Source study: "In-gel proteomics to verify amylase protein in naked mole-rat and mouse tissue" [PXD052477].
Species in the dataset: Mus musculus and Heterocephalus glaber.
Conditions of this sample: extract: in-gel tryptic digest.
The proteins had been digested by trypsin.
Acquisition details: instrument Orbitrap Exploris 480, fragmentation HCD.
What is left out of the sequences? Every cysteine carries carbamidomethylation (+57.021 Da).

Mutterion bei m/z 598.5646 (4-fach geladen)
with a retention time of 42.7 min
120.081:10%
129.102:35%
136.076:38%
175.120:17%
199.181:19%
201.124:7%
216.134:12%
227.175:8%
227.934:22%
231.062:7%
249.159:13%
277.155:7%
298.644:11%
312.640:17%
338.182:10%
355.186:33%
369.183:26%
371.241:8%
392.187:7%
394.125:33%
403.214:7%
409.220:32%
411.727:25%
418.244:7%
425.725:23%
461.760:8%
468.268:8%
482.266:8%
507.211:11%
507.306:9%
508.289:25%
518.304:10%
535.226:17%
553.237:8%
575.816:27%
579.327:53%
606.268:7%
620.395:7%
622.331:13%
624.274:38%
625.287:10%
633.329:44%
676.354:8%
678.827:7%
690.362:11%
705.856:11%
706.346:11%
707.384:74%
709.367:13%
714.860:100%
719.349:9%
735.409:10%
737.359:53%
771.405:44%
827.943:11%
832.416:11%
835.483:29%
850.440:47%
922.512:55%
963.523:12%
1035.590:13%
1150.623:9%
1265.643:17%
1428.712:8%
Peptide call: DN(+0.98)GKHALIIYDDLSKQAVAYR (prob. 0.98)
Modifications: deamidation on N2 | Chemical formula: C106H167N29O34 | Calculated mass: 2390.2230 Da | Mass error: +2.6 ppm | Share of listed intensity explained: 82% | Backbone bonds with an ion: 17 of 20 | Observed mass: 2390.229 Da
Marked peaks:
120.081:10% (none)
129.102:35% (none)
136.076:38% (imm Y)
175.120:17% (y_1)
199.181:19% (internal-LI-CO)
201.124:7% (internal-LS)
216.134:12% (internal-SK)
227.175:8% (internal-LI)
227.934:22% (none)
231.062:7% (b_2)
249.159:13% (internal-IY-CO)
277.155:7% (internal-IY)
298.644:11% (none)
312.640:17% (b_6²⁺)
338.182:10% (y_2)
355.186:33% (none)
369.183:26% (b_7²⁺)
371.241:8% (none)
392.187:7% (none)
394.125:33% (internal-YDD)
403.214:7% (none)
409.220:32% (y_3)
411.727:25% (none)
418.244:7% (y_7²⁺)
425.725:23% (b_8²⁺)
461.760:8% (y_8²⁺)
468.268:8% (none)
482.266:8% (b_9²⁺)
507.211:11% (internal-IYDD)
507.306:9% (none)
508.289:25% (y_4)
518.304:10% (y_9²⁺)
535.226:17% (b_5-H2O)
553.237:8% (b_5)
575.816:27% (y_10²⁺)
579.327:53% (y_5)
606.268:7% (b_6-H2O)
620.395:7% (none)
622.331:13% (none)
624.274:38% (b_6)
625.287:10% (none)
633.329:44% (y_11²⁺)
676.354:8% (none)
678.827:7% (b_12²⁺)
690.362:11% (y_6-NH3)
705.856:11% (y_12-H2O²⁺)
706.346:11% (y_12-NH3²⁺)
707.384:74% (y_6)
709.367:13% (a_7)
714.860:100% (y_12²⁺)
719.349:9% (b_7-H2O)
735.409:10% (none)
737.359:53% (b_7)
771.405:44% (y_13²⁺)
827.943:11% (y_14²⁺)
832.416:11% (none)
835.483:29% (y_7)
850.440:47% (b_8)
922.512:55% (y_8)
963.523:12% (b_9)
1035.590:13% (y_9)
1150.623:9% (y_10)
1265.643:17% (y_11)
1428.712:8% (y_12)